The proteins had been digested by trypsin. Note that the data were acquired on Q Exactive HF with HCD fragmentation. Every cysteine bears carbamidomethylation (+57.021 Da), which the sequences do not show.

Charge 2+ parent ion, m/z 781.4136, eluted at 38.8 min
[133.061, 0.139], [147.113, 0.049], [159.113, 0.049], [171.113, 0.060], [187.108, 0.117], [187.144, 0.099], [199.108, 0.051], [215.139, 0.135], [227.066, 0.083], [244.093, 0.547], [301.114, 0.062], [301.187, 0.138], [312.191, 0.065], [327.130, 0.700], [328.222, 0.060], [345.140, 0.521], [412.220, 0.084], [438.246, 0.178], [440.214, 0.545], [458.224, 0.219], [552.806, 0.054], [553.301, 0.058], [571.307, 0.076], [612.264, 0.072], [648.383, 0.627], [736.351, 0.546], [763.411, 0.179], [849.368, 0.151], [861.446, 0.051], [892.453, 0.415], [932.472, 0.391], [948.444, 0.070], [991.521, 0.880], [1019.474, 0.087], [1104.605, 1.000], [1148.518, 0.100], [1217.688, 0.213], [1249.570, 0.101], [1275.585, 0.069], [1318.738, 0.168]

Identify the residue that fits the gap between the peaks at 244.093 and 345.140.
The gap amounts to 101.047; the matching residue is threonine (T) at residue mass 101.048.

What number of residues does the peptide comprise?
Peptide length = 14 residues.

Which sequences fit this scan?
#1 DQTIIVEDPIHGPK (99%)

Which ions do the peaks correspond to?
147.113 y1 +K
301.187 y3 +GP
438.246 y4 +H
648.383 y6 +PI
763.411 y7 +D
892.453 y8 +E
991.521 y9 +V
1104.605 y10 +I
552.806 y10++
1217.688 y11 +I
1318.738 y12 +T
244.093 b2 +DQ
345.140 b3 +T
458.224 b4 +I
571.307 b5 +I
227.066 b2-NH3
327.130 b3-H2O
440.214 b4-H2O
553.301 b5-H2O
187.144 internal-TI-CO
215.139 internal-TI
328.222 internal-TII

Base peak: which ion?
m/z 1104.605, ion y10, the last 10 residues (IVEDPIHGPK), charge 1+.

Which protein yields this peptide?
Adenylosuccinate synthetase (purA, P73290), residues 419 to 432.

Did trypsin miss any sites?
None were missed.

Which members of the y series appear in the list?
y1, y3, y4, y6, y7, y8, y9, y10, y11 and y12.